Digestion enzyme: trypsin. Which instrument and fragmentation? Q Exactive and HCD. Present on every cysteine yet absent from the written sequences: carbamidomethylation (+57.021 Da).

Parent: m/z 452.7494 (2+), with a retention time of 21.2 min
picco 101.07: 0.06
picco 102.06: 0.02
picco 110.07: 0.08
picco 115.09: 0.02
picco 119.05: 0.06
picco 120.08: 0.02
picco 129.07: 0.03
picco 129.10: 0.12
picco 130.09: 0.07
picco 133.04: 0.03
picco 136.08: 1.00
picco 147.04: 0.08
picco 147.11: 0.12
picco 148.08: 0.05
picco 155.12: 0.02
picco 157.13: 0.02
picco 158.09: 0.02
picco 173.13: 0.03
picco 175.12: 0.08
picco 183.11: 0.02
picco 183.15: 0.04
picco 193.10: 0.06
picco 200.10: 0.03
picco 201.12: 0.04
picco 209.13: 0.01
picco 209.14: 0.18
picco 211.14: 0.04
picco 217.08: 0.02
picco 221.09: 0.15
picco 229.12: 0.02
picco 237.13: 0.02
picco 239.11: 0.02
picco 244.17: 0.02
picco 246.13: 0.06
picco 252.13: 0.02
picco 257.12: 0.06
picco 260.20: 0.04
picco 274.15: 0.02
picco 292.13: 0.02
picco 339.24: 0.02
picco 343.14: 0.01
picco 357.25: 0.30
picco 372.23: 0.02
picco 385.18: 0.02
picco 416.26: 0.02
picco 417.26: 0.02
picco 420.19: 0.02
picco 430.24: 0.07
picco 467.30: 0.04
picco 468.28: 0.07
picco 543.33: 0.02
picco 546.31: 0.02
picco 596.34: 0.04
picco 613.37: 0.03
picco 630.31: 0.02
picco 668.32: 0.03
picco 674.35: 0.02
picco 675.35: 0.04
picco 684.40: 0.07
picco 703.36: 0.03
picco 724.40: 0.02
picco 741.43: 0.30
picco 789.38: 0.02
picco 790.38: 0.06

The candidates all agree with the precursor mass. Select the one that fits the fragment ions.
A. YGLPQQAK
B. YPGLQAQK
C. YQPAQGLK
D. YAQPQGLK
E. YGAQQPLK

Choice E, YGAQQPLK.

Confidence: very strong
Annotation:
ion	m/z
immonium Q	101.07
internal-GA	129.07
y1-H2O	129.10
y1-NH3	130.09
immonium Y	136.08
y1	147.11
internal-PL-CO	183.15
a2	193.10
internal-AQ	200.10
internal-PL	211.14
b2	221.09
internal-QQ	257.12
y2	260.20
b3	292.13
y3-H2O	339.24
y3	357.25
internal-GAQQ	385.18
b4	420.19
y4-H2O	467.30
y4-NH3	468.28
y5-NH3	596.34
y5	613.37
y6	684.40
y7-NH3	724.40
y7	741.43